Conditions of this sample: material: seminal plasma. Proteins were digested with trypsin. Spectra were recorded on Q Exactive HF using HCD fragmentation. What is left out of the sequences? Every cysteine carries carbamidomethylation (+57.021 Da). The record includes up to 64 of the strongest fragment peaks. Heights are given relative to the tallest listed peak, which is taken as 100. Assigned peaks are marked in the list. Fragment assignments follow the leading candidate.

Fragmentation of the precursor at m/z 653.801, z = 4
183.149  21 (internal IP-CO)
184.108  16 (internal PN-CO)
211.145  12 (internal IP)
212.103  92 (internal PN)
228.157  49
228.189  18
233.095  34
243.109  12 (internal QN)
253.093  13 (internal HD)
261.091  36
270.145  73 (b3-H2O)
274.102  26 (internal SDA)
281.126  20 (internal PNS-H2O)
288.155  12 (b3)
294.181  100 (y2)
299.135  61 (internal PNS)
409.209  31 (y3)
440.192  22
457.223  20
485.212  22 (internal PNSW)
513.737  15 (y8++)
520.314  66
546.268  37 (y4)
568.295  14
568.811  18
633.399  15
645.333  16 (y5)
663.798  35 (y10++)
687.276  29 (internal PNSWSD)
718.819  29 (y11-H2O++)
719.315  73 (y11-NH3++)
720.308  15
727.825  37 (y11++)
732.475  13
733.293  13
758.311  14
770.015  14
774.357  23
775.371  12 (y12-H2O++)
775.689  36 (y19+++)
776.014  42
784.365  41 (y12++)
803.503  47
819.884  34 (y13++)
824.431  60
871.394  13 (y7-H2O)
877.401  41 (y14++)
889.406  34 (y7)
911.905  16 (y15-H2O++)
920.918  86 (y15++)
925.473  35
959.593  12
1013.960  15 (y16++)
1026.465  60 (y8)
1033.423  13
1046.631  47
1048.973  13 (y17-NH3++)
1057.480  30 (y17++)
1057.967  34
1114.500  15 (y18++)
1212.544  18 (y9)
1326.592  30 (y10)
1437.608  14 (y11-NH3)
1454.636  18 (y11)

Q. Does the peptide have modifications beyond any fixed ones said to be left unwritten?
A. No, nothing to report.

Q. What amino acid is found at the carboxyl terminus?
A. That is lysine (K).

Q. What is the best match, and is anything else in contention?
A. {"SSIPNSWSDAIQNWHDEVHDFK": 0.99}

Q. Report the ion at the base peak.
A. m/z 294.181 is y2: the last 2 residues (FK), charge 1+.

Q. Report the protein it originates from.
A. Cysteine-rich secretory protein 3 (CRISP3, O19010), residues 103 to 124; it is shared, with other genes numbering 1.